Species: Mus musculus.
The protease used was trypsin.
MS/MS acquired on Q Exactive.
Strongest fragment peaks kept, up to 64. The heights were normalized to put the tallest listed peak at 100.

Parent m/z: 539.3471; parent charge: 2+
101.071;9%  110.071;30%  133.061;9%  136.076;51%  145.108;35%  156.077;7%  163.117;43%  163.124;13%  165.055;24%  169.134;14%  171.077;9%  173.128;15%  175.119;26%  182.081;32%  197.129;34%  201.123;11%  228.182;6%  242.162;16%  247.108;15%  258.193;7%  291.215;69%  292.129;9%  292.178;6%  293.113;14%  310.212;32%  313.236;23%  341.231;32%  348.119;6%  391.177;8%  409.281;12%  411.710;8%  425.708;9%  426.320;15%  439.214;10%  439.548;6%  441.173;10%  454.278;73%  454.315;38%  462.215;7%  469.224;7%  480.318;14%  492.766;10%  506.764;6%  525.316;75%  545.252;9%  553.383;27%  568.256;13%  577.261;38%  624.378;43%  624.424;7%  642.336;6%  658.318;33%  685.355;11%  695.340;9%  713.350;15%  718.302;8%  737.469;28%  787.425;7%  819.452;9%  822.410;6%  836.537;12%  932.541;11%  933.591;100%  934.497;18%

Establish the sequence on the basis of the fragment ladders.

Precursor at m/z 539.3471 and 2+, hence neutral mass 1076.680 Da.

y series | from C-terminus | start H2O + H+ (19.018):
y1 291.215: +272.197 = K(+144.10)
y2 454.278: +163.063 = Y
y3 525.316: +71.038 = A
y4 624.378: +99.062 = V
y5 737.469: +113.091 = L/I
y6 836.537: +99.068 = V
Going from the last y ion to the whole peptide (MH+): 241.15 = P with the terminal +144.10

b ions: N-terminus first, starting mass one proton (1.007):
b1 242.162: +241.155 = P with the terminal +144.10
b2 341.231: +99.069 = V
b3 454.315: +113.084 = L/I
b4 553.383: +99.068 = V
b5 624.424: +71.041 = A
Step from the final b ion to the whole peptide (MH+ - H2O): 435.25 = a gap (could be K(+144.10) + Y, in either order)

The spectrum is assigned to [iTRAQ4plex]-PVIVAYK[iTRAQ4plex], calculated mass 1076.684 Da. Note that the steps do not separate L from I.

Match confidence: very strong, 99%
Peak assignments:
  136.076 immonium Y
  145.108 intact tag
  242.162 b1
  291.215 y1
  313.236 a2
  341.231 b2
  426.320 a3
  454.278 y2
  454.315 b3
  525.316 y3
  553.383 b4
  624.378 y4
  624.424 b5
  737.469 y5
  836.537 y6